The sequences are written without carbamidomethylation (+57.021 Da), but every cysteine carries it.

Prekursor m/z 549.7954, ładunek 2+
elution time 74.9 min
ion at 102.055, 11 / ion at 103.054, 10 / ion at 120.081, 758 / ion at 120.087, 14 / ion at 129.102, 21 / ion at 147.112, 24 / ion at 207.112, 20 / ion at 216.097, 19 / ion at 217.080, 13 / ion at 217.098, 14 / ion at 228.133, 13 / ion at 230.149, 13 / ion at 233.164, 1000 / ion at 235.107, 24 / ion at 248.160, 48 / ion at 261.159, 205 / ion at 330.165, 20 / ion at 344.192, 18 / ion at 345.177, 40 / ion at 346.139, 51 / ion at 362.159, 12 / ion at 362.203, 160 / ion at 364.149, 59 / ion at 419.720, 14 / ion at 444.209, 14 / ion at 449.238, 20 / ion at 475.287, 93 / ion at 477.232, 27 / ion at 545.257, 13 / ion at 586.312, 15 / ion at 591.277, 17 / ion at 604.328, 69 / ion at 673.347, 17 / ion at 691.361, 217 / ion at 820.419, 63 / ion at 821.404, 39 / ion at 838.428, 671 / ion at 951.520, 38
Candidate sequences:
* FIFSEINTK	firm, 99%
Modifications: none
Molecular formula: C52H79N11O15
Calculated monoisotopic mass: 1097.5757 Da
Error: +0.5 ppm
Share of listed intensity explained: 98%
Backbone bonds with an ion: 8 of 8
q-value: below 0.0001
Protein: ERBB-3 BINDING PROTEIN 1 (AXG93_1774s1310, A0A176W361)
Organism: Marchantia polymorpha
Neutral mass: 1097.576 Da
Peak annotations: imm. E (102.055), imm. F (120.081), y1-H2O (129.102), y1 (147.112), int(FS-CO) (207.112), int(NT) (216.097), int(SE) (217.080), int(FS-H2O) (217.098), int(IN) (228.133), y2-H2O (230.149), a2 (233.164), int(FS) (235.107), y2 (248.160), b2 (261.159), int(SEI) (330.165), y3-H2O (344.192), y3-NH3 (345.177), int(FSE-H2O) (346.139), y3 (362.203), int(FSE) (364.149), y7^2 (419.720), int(SEIN) (444.209), y4 (475.287), int(IFSE) (477.232), y5-H2O (586.312), y5 (604.328), y6-H2O (673.347), y6 (691.361), y7-H2O (820.419), y7-NH3 (821.404), y7 (838.428), y8 (951.520)

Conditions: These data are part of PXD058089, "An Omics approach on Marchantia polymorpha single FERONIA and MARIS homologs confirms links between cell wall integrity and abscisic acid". The origin of the sample is Marchantia polymorpha. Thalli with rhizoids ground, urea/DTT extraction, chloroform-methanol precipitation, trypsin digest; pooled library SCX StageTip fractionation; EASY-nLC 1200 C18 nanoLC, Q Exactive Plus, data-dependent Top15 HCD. Protease for the digest: trypsin. The fragmentation method was HCD, and the measurements were made on Q Exactive Plus.